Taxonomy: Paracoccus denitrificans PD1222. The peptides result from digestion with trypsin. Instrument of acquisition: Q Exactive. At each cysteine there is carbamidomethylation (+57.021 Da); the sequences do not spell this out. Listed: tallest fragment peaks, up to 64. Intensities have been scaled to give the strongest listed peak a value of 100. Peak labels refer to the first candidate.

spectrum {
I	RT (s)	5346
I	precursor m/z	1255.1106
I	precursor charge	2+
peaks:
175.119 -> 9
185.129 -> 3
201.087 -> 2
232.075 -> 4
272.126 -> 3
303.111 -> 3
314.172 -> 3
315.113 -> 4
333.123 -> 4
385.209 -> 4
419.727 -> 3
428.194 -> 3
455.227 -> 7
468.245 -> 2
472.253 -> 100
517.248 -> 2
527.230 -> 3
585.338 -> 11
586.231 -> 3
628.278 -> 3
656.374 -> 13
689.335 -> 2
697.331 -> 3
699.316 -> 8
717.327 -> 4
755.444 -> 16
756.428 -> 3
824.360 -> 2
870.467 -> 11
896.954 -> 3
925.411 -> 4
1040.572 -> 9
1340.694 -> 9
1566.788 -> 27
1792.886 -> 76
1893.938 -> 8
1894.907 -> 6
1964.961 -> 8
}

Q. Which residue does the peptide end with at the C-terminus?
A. Arginine (R).

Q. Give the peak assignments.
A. [(175.119, "y1 +R"), (472.253, "y4 +PAE"), (585.338, "y5 +I"), (656.374, "y6 +A"), (755.444, "y7 +V"), (870.467, "y8 +D"), (1040.572, "y10 +AV"), (1340.694, "y13 +GGW"), (1566.788, "y15 +PE"), (1792.886, "y17 +PE"), (896.954, "y17 2+"), (1893.938, "y18 +T"), (1964.961, "y19 +A"), (185.129, "b2 +LA"), (314.172, "b3 +E"), (385.209, "b4 +A"), (717.327, "b7 +CAT"), (455.227, "y4-NH3"), (527.230, "b5-H2O"), (699.316, "b7-H2O"), (925.411, "b9-H2O"), (689.335, "a7"), (201.087, "int AE"), (232.075, "int AC"), (272.126, "int AEA"), (303.111, "int ACA"), (315.113, "int CAT-H2O"), (333.123, "int CAT")]

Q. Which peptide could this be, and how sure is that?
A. LAEACATPEPEGGWAVDVAIPAER (secure)

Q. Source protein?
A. Uncharacterized protein (Pden_1982, A1B3I0), residues 36 to 59.

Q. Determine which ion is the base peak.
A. Ion y4 is the peak at m/z 472.253: the last 4 residues (PAER), charge 1+.